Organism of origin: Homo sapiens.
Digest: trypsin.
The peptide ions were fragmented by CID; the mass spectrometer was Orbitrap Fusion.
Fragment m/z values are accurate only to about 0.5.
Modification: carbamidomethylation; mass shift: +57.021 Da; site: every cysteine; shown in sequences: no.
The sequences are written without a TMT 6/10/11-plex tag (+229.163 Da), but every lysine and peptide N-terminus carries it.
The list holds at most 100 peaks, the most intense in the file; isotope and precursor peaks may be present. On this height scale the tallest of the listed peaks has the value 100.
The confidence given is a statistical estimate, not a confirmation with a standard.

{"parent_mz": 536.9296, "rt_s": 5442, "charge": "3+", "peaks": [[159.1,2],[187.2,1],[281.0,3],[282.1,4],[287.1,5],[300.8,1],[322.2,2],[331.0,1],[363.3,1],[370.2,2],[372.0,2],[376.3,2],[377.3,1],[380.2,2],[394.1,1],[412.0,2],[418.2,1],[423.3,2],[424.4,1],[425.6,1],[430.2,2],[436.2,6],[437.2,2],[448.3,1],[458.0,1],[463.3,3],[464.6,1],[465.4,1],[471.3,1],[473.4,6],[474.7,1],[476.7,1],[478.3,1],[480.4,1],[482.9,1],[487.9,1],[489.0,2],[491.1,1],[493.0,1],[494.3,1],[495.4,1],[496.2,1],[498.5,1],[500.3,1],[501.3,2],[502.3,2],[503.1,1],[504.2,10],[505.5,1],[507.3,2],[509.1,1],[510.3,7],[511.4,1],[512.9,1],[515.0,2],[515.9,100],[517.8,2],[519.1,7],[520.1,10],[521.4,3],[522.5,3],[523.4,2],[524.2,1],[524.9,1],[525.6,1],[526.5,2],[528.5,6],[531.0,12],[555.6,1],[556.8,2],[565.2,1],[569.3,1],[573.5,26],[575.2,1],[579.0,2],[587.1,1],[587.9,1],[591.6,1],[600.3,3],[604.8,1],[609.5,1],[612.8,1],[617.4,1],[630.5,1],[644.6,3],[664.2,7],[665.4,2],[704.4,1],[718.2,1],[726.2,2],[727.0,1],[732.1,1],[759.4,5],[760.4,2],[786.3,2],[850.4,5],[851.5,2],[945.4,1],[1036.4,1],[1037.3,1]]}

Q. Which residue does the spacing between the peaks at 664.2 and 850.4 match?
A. Difference 186.2, in line with tryptophan (W) (residue mass 186.1).

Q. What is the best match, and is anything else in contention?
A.
#1 TWM[+15.9949]WWHNFR - 99%

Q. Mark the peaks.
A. 573.5 is y(4); 531.0 is parent-H2O³⁺; 664.2 is b(3); 473.4 is y(6)²⁺; 436.2 is y(3); 287.1 is y(4)²⁺; 850.4 is b(4); 759.4 is y(5); 644.6 is b(7)²⁺; 159.1 is imm(W); 665.4 is b(3) isotope; 437.2 is y(3) isotope; 380.2 is y(5)²⁺; 760.4 is y(5) isotope; 851.5 is b(4) isotope

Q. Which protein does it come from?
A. Protein arginine N-methyltransferase 5 (PRMT5, O14744), residues 185 to 193.

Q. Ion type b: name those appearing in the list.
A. b3, b4 and b7.

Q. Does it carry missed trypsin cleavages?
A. There are none.

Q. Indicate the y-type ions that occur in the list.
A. y3, y4, y5 and y6.